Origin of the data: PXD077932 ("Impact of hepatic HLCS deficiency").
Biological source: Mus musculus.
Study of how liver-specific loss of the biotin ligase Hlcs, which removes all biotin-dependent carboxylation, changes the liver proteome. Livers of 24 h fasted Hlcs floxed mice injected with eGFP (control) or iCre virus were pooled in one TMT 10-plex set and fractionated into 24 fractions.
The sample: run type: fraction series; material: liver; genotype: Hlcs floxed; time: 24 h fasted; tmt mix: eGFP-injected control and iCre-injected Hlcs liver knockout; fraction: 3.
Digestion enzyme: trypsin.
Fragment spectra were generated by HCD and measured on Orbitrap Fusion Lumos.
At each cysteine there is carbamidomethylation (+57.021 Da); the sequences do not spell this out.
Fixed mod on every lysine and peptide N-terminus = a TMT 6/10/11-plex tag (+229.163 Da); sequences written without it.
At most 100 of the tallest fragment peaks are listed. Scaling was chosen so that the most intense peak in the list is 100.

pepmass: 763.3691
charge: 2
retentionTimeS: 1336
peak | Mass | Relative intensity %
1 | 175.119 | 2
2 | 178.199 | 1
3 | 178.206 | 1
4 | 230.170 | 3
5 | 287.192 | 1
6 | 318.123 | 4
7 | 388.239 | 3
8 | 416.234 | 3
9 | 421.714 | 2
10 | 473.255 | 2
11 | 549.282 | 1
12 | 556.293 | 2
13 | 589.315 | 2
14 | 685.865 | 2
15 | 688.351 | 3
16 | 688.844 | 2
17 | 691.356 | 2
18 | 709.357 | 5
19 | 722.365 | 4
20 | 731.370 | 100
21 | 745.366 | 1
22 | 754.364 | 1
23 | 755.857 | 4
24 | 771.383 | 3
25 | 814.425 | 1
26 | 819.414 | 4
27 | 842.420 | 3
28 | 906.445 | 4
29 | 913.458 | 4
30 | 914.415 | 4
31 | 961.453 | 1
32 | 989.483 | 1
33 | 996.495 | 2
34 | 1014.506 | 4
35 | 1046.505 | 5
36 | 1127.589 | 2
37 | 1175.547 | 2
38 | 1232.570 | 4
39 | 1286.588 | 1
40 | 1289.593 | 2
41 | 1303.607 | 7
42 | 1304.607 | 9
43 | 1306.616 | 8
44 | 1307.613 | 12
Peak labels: 175.119 [y1 +R], 549.282 [y4 +TIC], 691.356 [y6 +AA], 819.414 [y7 +Q], 906.445 [y8 +S], 287.192 [b1 +G], 416.234 [b2 +E], 473.255 [b3 +G], 318.123 [y2-NH3], 989.483 [y9-CH4SO], 1046.505 [y10-CH4SO], 1175.547 [y11-CH4SO], 556.293 [b4-CH4SO], 771.383 [b6-CH4SO], 842.420 [b7-CH4SO], 913.458 [b8-CH4SO], 1014.506 [b9-CH4SO], 1127.589 [b10-CH4SO], 388.239 [a2], 731.370 [p-CH4SO²⁺], 754.364 [p-H2O²⁺], 230.170 [cleaved tag]
Call: GEGM(ox)SQAATICR
How sure: 0.90
Molecular formula: C57[13C]4H105N18[15N]O22S2
Monoisotopic mass: 1524.7228 Da
Precursor mass error: +0.6 ppm
Explained intensity: 66%
Backbone bonds with an ion: 8 of 11
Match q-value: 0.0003
Taxon: Mus musculus